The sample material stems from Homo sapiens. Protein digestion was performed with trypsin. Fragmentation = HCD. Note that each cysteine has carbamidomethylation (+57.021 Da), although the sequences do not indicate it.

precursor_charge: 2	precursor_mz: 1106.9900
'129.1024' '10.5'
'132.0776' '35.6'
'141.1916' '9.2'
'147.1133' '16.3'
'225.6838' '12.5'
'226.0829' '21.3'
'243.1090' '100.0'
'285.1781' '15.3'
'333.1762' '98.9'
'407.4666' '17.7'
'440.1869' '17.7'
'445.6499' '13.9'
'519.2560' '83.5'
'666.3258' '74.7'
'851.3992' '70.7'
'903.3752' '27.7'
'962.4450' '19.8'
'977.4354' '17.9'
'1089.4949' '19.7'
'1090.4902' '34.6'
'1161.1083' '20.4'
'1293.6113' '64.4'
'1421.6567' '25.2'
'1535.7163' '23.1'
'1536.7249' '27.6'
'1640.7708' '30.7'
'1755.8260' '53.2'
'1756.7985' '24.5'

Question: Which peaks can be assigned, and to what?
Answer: 147.1133 is y1; 333.1762 is y3; 519.2560 is y4; 666.3258 is y5; 851.3992 is y7; 1293.6113 is y10; 1421.6567 is y11; 1535.7163 is y12; 243.1090 is b2; 129.1024 is y1-18; 962.4450 is y8-17; 1090.4902 is y9-17; 977.4354 is y16-17^2; 226.0829 is b2-17; 440.1869 is b4-18; 903.3752 is b8-17; 1536.7249 is y12 M+1

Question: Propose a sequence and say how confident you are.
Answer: NQSQGYNQWQQGQFWGQ[Deamidated]K (prob. 90%)

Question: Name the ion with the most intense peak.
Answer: Peak at m/z 243.1090, assigned b2: the first 2 residues (NQ), charge 1+.

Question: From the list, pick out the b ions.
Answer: b2.

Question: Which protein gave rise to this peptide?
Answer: Heterogeneous nuclear ribonucleoprotein U (HNRNPU, Q00839), residues 797 to 814.